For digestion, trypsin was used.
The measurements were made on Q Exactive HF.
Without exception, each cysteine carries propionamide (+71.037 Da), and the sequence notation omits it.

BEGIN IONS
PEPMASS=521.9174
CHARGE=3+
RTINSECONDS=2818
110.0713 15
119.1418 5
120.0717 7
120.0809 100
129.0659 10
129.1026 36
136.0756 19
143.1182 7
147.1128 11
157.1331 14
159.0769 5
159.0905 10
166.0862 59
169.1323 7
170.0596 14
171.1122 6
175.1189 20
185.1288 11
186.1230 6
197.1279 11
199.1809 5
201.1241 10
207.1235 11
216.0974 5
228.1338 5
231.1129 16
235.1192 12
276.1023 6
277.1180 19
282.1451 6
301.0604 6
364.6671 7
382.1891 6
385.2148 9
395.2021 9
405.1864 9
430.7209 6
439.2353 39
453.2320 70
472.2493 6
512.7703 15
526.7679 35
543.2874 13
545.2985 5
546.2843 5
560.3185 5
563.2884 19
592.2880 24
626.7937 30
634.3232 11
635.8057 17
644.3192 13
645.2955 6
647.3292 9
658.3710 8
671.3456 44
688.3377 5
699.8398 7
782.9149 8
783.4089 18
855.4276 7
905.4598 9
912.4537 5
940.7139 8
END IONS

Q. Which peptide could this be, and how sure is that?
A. RLDSAQPHFMSQF
Estimated probability: 0.99

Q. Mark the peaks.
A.
- 166.0862: y1
- 385.2148: b3
- 472.2493: b4
- 543.2874: b5
- 671.3456: b6
- 905.4598: b8
- 453.2320: b8 2+
- 526.7679: b9 2+
- 592.2880: b10 2+
- 635.8057: b11 2+
- 699.8398: b12 2+
- 277.1180: y2-NH3
- 626.7937: b11-H2O 2+
- 159.0769: internal SA
- 207.1235: internal PH-CO
- 216.0974: internal SQ
- 235.1192: internal PH
- 382.1891: internal PHF
- 110.0713: H immonium
- 120.0809: F immonium

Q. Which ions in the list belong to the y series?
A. y1.

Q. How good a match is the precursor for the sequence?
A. Error in ppm: +0.2 (calculated m/z 521.9173).

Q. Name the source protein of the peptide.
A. Methionine aminopeptidase 1 (METAP1, A6QLA4), residues 374 to 386.